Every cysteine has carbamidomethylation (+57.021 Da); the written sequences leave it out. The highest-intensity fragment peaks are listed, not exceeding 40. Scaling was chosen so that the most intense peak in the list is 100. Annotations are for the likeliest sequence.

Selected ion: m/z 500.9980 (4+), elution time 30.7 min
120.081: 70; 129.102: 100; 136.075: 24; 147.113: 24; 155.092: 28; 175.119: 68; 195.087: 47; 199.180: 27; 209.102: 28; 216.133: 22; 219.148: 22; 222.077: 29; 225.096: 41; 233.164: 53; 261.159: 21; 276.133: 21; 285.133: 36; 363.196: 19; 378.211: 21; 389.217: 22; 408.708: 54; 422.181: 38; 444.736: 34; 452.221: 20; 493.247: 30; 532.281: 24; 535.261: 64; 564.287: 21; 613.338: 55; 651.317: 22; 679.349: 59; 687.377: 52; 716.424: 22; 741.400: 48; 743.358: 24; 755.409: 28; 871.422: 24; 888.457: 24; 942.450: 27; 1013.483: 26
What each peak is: [(175.12, "y1"), (422.18, "y3"), (535.26, "y4"), (743.36, "y6"), (871.42, "y7"), (942.45, "y8"), (1013.48, "y9"), (195.09, "b2"), (493.25, "b5"), (564.29, "b6"), (651.32, "b7")]
Peptide call: HGLQGASLSHAAQAHLSCR
P(correct): 99%
PTMs: only the fixed ones
Theoretical neutral mass: 1999.9759 Da
Bonds covered: 11 of 18
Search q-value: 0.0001
Organism: Mus musculus
Probably co-isolated: IFQIHTSR, 2+, precursor 501.28. Ions: b2 261.16, y3 363.20, b3 389.22, y5 613.34, y6 741.40

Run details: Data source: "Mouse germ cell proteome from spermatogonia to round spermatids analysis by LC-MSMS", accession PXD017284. Sample species: Mus musculus. The sample: material: male germ cells; fraction: fraction 5. The digest was prepared with trypsin. Acquisition details: instrument Q Exactive HF, fragmentation HCD.